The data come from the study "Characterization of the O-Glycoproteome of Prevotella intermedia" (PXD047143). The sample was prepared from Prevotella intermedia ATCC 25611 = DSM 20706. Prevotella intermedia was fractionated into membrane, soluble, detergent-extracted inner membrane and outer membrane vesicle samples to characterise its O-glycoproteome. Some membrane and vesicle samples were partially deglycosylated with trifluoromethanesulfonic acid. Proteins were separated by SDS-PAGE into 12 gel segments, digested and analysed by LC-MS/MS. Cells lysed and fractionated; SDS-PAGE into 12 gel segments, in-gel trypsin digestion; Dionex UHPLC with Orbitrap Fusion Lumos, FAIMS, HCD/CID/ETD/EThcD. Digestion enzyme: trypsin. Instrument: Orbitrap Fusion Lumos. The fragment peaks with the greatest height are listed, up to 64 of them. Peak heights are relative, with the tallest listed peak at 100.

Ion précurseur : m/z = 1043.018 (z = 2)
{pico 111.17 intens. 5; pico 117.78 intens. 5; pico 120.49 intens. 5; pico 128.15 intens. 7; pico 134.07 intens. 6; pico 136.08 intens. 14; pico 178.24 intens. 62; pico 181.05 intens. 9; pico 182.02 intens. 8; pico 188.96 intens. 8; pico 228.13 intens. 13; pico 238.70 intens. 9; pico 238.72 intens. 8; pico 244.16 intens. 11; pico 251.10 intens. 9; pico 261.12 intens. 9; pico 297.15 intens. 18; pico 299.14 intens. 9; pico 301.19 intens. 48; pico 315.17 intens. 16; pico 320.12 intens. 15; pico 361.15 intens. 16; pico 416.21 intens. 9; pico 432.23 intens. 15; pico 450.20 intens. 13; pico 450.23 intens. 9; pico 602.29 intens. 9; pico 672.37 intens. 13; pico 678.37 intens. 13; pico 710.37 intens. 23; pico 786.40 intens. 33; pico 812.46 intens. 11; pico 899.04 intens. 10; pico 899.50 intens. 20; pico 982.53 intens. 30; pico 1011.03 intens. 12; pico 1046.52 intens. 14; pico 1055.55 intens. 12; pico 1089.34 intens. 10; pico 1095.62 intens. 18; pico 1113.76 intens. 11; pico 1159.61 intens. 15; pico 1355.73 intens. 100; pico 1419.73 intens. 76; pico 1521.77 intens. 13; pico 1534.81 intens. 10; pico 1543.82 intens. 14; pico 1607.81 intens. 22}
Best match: AGVSYSTPYIM(ox)INKQDGPK
Estimated probability: 99%
Modified residues: oxidation on M11
Chemical formula: C92H145N23O30S
Calculated mass: 2084.0248 Da
Share of listed intensity explained: 65%
Precursor neutral mass: 2084.021 Da
Order not fixed by the main ion series: A1-V3, S6-T7, P8-Y9, K14-Q15, P18-K19
Peak labels: 136.08 (imm Y), 228.13 (b3), 244.16 (y2), 251.10 (internal SY), 261.12 (internal PY), 297.15 (b4-H2O), 301.19 (y3), 315.17 (b4), 416.21 (y4), 672.37 (y6), 678.37 (y12-CH4SO²⁺), 710.37 (y12²⁺), 786.40 (y7), 899.50 (y8), 982.53 (y9-CH4SO), 1011.03 (precursor-CH4SO²⁺), 1046.52 (y9), 1095.62 (y10-CH4SO), 1159.61 (y10), 1355.73 (y12-CH4SO), 1419.73 (y12), 1543.82 (y14-CH4SO), 1607.81 (y14)